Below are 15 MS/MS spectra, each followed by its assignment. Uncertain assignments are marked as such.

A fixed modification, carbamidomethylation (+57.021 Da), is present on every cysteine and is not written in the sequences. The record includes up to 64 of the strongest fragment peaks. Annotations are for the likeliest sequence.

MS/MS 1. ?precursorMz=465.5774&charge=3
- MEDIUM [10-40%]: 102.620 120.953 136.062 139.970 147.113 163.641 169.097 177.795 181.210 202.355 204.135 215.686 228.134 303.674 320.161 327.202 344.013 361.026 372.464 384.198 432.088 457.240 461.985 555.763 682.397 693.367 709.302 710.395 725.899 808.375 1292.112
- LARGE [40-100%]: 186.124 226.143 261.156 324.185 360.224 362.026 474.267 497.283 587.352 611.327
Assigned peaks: -
Peptide matches: unidentified

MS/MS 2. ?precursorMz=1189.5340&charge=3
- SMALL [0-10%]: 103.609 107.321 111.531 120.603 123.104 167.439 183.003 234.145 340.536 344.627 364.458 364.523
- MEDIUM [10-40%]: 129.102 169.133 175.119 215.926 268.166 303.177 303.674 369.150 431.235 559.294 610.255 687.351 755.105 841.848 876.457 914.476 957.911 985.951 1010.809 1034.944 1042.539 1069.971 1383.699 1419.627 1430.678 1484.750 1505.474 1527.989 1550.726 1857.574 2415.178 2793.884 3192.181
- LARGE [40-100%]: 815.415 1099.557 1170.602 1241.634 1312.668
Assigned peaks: -
Peptide matches: unassigned

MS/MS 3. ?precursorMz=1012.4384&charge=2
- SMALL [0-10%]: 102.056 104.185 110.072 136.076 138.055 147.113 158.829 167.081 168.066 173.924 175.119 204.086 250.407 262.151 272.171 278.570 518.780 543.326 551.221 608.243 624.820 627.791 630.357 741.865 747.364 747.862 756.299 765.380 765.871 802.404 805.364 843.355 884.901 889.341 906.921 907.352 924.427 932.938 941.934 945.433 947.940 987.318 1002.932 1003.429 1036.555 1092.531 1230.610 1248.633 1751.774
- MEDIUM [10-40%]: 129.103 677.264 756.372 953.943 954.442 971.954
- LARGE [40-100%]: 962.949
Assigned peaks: -
Peptide matches: no peptide assigned

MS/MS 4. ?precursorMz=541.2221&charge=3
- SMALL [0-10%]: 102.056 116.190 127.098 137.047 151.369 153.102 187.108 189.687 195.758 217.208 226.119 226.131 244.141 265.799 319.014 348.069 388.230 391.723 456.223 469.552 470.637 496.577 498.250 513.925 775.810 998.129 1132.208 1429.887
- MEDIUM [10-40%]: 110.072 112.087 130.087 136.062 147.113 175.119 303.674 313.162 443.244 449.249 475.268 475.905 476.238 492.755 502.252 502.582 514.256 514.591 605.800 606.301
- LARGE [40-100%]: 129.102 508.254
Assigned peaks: -
Peptide matches: unassigned

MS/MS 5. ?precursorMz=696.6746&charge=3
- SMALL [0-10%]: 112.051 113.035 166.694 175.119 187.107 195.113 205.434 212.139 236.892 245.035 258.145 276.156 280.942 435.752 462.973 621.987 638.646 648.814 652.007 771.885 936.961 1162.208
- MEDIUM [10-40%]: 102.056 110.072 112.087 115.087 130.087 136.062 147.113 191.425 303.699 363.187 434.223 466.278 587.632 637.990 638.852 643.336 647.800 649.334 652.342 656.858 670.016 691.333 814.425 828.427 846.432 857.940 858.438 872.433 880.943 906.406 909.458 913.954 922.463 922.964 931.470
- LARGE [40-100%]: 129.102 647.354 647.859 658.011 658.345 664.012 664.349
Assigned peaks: -
Peptide matches: not identified

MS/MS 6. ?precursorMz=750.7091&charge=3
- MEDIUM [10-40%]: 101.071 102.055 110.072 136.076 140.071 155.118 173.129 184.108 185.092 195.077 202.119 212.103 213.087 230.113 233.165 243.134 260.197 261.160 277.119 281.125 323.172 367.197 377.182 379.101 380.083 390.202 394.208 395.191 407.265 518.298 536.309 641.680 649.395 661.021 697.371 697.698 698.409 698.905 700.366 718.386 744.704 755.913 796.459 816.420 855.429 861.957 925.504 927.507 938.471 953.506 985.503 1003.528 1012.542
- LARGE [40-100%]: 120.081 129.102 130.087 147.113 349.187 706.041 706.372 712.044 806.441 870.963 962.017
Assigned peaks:
101.071  a1
102.055  Imm-E
120.081  Imm-F
129.102  y1-H2O
130.087  y1-NH3
147.113  y1
202.119  a2
212.103  b2-H2O
213.087  b2-NH3
230.113  b2
233.165  FI-CO internal
243.134  IE internal
260.197  y2
261.160  FI internal
277.119  EF internal
379.101  b3-H2O
380.083  b3-NH3
390.202  EFI internal
407.265  y3
518.298  y4-H2O
536.309  y4
649.395  y5
698.409  y11²⁺
698.905  y11²⁺ M+1
744.704  precursor-H2O³⁺
755.913  y12²⁺
796.459  y6
806.441  y13²⁺
861.957  y14-H2O²⁺
870.963  y14²⁺
925.504  y7
927.507  y15²⁺
962.017  y16-H3PO4²⁺
Peptide matches:
#1 QTS[Phospho]IETDRVSKEFIEFLK, 98%
Chemical formula: C97H157N24O35P; Backbone bonds with an ion: 13 of 17

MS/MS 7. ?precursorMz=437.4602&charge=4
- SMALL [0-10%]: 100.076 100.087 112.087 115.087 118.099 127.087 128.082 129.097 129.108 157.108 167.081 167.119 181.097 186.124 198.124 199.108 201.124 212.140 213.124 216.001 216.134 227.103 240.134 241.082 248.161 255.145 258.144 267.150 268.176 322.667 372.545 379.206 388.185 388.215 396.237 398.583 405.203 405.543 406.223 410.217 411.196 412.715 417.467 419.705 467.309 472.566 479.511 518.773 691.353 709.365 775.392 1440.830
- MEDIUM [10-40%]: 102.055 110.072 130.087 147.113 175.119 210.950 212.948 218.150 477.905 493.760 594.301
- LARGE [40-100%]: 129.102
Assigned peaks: -
Peptide matches: none found

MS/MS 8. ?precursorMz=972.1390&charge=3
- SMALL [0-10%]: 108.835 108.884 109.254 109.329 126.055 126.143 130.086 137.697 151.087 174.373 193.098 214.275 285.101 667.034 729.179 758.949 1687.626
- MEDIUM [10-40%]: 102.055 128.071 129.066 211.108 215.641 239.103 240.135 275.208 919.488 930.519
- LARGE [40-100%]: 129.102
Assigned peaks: -
Peptide matches: unassigned

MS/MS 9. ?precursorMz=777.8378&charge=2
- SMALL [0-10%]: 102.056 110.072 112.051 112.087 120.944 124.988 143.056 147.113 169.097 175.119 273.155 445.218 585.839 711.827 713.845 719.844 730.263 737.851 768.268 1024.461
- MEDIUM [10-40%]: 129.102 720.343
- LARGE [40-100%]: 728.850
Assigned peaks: -
Peptide matches: no confident match

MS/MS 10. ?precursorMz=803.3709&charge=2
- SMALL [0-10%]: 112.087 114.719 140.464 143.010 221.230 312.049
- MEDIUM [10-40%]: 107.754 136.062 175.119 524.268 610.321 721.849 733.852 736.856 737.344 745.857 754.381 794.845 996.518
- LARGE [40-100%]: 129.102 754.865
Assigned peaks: -
Peptide matches: unassigned

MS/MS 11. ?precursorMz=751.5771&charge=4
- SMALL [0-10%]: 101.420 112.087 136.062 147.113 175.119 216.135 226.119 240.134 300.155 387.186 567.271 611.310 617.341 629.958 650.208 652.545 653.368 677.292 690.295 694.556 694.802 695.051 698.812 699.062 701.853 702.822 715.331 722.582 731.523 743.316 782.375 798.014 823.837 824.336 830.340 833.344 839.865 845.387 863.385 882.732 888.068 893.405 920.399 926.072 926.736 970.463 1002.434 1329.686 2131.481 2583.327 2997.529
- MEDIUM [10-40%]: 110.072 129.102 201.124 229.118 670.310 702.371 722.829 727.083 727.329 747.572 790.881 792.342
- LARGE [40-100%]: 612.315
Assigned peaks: -
Peptide matches: no peptide assigned

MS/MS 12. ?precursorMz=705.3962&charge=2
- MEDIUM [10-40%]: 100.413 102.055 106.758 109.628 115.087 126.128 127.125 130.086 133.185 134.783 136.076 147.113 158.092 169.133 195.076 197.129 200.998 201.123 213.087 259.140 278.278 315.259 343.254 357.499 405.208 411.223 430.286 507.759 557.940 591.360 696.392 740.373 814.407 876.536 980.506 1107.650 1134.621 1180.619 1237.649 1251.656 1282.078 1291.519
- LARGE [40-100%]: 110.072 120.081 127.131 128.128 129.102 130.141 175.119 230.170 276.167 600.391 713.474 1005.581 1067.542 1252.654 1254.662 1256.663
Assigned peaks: -
Peptide matches: no confident match

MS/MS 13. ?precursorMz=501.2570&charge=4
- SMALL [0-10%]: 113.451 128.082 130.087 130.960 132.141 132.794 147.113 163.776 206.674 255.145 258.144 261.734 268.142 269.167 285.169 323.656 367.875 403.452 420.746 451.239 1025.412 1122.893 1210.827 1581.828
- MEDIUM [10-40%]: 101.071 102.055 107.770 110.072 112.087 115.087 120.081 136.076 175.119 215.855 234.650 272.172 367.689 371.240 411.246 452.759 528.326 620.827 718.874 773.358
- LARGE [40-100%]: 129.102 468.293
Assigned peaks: -
Peptide matches: no peptide assigned

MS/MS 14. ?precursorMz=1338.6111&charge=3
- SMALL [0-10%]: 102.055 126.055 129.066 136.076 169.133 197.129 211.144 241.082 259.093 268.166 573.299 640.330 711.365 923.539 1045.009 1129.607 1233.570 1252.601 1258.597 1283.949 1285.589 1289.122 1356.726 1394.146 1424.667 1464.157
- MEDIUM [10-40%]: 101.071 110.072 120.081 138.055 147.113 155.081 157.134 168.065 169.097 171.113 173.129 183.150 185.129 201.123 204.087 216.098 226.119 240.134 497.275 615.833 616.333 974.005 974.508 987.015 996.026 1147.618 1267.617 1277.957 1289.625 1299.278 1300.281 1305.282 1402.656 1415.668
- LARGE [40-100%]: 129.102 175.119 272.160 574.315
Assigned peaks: -
Peptide matches: unknown

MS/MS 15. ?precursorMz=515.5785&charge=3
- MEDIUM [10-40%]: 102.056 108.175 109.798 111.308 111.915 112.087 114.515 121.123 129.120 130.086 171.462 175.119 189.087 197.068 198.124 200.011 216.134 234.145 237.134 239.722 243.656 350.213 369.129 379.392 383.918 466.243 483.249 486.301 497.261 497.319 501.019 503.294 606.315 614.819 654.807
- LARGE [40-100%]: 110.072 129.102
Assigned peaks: -
Peptide matches: unknown

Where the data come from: Organism: Homo sapiens. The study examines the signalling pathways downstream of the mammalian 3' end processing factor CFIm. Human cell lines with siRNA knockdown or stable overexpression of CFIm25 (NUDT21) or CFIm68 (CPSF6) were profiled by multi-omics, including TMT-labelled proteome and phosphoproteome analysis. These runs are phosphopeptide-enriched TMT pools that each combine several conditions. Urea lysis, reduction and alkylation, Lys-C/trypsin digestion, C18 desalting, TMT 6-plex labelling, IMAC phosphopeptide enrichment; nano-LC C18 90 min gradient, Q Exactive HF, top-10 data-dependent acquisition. Acquired on Q Exactive HF.